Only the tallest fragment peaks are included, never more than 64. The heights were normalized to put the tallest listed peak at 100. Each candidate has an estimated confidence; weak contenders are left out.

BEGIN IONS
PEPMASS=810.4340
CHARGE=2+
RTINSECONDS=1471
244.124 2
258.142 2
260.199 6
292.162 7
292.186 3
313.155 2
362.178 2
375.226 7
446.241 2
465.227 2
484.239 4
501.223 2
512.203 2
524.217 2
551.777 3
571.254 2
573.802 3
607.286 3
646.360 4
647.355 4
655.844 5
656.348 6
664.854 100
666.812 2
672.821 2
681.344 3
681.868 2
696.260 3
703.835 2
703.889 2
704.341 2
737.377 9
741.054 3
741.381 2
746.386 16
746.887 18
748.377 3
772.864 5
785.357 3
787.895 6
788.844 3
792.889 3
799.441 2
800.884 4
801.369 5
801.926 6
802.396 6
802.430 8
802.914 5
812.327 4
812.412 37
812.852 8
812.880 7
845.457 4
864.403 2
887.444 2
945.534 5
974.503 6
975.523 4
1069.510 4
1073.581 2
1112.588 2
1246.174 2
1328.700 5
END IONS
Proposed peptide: KYPGTVEGTVNVDIK 99%
Modifications: none
Elemental formula: C72H118N18O24
Theoretical neutral mass: 1618.8566 Da
Precursor mass error: -2.0 ppm
Intensity explained: 55%
Backbone bonds with an ion: 10 of 14
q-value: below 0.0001
From protein: Efflux transporter, RND family, MFP subunit (NU08_2589, A0A444VXL5)
Position in protein: 148-162
Measured neutral mass: 1618.853 Da
Residues whose order the peaks leave open: P3-G4, G8-N11
Annotation: 258.14 -> GTV internal, 260.20 -> y2+, 292.16 -> b2+, 375.23 -> y3+, 446.24 -> b4+, 484.24 -> PGTVE internal, 573.80 -> b11++, 646.36 -> b6+, 655.84 -> y13-H2O++, 656.35 -> y13-NH3++, 664.85 -> y13++, 737.38 -> b14++, 746.39 -> y14++, 746.89 -> y14++ 13C, 801.93 -> precursor-NH3++, 802.43 -> precursor-NH3++ 13C, 845.46 -> y8+, 974.50 -> y9+, 1073.58 -> y10+, 1328.70 -> y13+

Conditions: Organism(s): Flavobacterium sp. F52. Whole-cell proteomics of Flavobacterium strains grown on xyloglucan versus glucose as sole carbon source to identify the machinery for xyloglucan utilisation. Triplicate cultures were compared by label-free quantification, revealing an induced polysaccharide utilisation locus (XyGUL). Sample conditions: strain: DSM2064 (UW101); material: whole cells; medium: minimal A medium with xyloglucan. Protease used: trypsin. The mass spectrometer used for acquisition was Orbitrap Fusion.